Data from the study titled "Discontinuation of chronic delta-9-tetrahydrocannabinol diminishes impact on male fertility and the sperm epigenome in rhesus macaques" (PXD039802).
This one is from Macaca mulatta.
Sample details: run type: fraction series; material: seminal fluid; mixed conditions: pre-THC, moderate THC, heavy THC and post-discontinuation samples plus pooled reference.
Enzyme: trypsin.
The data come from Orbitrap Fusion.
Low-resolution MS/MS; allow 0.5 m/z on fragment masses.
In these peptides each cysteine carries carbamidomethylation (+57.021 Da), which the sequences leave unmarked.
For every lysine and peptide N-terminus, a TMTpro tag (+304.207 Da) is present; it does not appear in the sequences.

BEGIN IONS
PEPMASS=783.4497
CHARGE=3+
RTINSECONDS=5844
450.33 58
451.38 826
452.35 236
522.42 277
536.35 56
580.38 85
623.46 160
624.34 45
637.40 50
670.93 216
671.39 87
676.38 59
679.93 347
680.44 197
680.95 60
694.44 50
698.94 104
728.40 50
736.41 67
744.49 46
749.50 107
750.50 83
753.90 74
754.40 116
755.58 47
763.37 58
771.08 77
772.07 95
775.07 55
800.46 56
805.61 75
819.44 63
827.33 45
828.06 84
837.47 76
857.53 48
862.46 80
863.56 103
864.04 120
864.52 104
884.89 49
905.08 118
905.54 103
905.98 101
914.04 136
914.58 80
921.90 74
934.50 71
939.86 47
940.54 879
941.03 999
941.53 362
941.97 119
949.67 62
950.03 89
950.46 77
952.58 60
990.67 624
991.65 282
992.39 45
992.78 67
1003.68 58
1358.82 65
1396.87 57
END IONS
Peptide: FPAEIQPPLVEEATAK
Certainty: 99%
Modifications: only the fixed ones
Chemical formula: C96[13C]14H176N20[15N]4O31
Theoretical neutral mass: 2347.3284 Da
Precursor error: -0.5 ppm
Bonds covered: 8 of 15
Neutral mass: 2347.327 Da
Identified fragments: [(451.38, "y1"), (522.42, "y2"), (623.46, "y3"), (624.34, "y3 13C"), (670.93, "y10-H2O^2+"), (679.93, "y10^2+"), (694.44, "y4"), (698.94, "b10^2+"), (749.50, "b4"), (754.40, "b11-H2O^2+"), (800.46, "y12^2+"), (805.61, "y5-H2O"), (828.06, "b12^2+"), (862.46, "b5"), (863.56, "b13^2+"), (905.08, "b14-H2O^2+"), (914.04, "b14^2+"), (934.50, "y6-H2O"), (952.58, "y6"), (990.67, "b6"), (991.65, "b6 13C"), (1358.82, "y10"), (1396.87, "b10")]